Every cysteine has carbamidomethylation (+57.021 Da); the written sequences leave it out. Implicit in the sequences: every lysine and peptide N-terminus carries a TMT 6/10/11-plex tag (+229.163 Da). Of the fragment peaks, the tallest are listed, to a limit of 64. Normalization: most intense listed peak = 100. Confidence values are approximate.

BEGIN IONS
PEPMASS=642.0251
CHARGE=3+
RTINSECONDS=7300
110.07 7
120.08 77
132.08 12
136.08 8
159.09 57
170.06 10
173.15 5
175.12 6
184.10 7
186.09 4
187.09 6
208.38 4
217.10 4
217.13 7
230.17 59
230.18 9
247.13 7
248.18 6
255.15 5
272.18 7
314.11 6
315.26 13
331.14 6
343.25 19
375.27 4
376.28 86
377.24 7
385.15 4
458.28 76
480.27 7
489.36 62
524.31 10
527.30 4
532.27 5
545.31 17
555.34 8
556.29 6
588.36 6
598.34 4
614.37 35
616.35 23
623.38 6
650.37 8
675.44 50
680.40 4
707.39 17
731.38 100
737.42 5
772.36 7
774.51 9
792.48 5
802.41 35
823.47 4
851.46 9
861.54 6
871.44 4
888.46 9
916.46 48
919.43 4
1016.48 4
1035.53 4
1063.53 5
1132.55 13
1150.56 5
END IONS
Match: LDSADANFSVWIK (prob. 99%)
PTMs: only the fixed ones | Chemical formula: C83[13C]8H140N18[15N]2O25 | Precursor mass error: +1.4 ppm | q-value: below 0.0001 | Source protein: Isoform 2 of Protein SGT1 homolog (SUGT1, Q9Y2Z0-2) | Location: 108-120 | Organism: Homo sapiens | Neutral mass: 1923.053 Da
Annotation:
120.08 → imm(F)
159.09 → imm(W)
186.09 → int AN
230.17 → intact tag
315.26 → a1
343.25 → b1
376.28 → y1
458.28 → b2
489.36 → y2
527.30 → b3-H2O
545.31 → b3
588.36 → a4
598.34 → b4-H2O
616.35 → b4
675.44 → y3
731.38 → b5
774.51 → y4
802.41 → b6
861.54 → y5
888.46 → a7
916.46 → b7
1035.53 → a8
1063.53 → b8
1132.55 → b9-H2O
1150.56 → b9

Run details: This sample is of Homo sapiens origin. Methanol/chloroform precipitation, urea lysis, LysC/trypsin digestion, C18 SepPak desalting, TMT labelling, pooling, high-pH reversed-phase fractionation (8 fractions); Q Exactive HF. Conditions of this sample: run type: fraction series; material: cells; fraction: 6. Digestion protease: trypsin. Fragmentation: HCD; instrument: Q Exactive HF.